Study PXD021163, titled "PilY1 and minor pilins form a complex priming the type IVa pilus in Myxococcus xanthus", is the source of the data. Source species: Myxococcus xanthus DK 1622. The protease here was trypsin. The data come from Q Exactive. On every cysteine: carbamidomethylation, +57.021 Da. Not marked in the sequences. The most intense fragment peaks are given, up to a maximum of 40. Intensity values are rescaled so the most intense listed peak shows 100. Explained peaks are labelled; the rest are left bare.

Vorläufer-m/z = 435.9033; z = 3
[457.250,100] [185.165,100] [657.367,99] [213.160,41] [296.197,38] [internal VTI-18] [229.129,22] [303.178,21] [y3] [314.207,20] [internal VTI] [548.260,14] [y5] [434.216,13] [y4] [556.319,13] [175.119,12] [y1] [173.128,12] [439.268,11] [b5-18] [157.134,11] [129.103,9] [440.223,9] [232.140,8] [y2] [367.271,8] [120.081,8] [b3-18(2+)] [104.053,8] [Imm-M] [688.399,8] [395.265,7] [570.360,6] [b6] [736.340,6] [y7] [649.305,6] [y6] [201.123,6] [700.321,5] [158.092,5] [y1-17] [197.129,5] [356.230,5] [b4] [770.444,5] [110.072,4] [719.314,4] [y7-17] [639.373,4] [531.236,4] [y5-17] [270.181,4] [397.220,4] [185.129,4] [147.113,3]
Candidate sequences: {"KGAVTISTNMAGR": "99%"}
Modified residues: none
Molecular formula: C53H96N18O18S
Calculated mass: 1304.6871 Da
Precursor error: +0.8 ppm
Bond coverage: 8 of 12
Source protein: Protein translocase subunit SecA (secA, Q1D1H8)
Location: 479-491
Precursor neutral mass: 1304.688 Da